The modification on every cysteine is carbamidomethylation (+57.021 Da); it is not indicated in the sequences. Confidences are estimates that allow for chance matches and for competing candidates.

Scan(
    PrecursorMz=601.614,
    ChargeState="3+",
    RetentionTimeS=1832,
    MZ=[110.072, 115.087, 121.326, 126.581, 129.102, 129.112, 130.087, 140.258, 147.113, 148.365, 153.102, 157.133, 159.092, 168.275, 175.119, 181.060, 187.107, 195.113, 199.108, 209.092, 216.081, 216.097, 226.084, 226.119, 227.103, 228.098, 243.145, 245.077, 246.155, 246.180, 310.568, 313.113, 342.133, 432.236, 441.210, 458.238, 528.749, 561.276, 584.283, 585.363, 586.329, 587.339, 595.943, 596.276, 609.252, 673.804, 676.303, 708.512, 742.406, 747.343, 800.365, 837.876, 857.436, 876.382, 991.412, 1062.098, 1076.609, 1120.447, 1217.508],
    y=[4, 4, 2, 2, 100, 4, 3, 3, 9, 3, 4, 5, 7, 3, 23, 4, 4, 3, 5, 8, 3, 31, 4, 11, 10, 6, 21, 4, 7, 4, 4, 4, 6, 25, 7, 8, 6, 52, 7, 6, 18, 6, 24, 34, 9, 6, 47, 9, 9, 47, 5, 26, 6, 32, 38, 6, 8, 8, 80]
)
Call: KSQNKPEDEADEWAR, probability 0.99
Formula: C75H115N23O29 | Calculated monoisotopic mass: 1801.8231 Da | Share of listed intensity explained: 69% | Backbone bonds with an ion: 12 of 14 | Source protein: LIM domain-binding protein 3 (LDB3, O75112) | Species: Homo sapiens | Observed mass: 1801.820 Da
Labelled peaks: [(1217.508, "y_10"), (561.276, "y_4"), (747.343, "y_6"), (676.303, "y_5"), (991.412, "y_8"), (596.276, "parent-17(3+) M+1"), (876.382, "y_7"), (216.097, "int(SQ)"), (837.876, "y_14(2+)"), (432.236, "y_3"), (595.943, "parent-17(3+)"), (175.119, "y_1"), (243.145, "int(NK)"), (586.329, "b_5"), (227.103, "int(PE)"), (609.252, "y_10(2+)"), (209.092, "int(PE-18)"), (1120.447, "y_9"), (458.238, "b_4"), (159.092, "immonium W"), (441.210, "b_4-17"), (246.155, "y_2"), (528.749, "b_9(2+)"), (199.108, "b_2-17"), (245.077, "int(ED)"), (129.112, "immonium R")]

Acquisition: Species: Homo sapiens. Acquired with HCD fragmentation.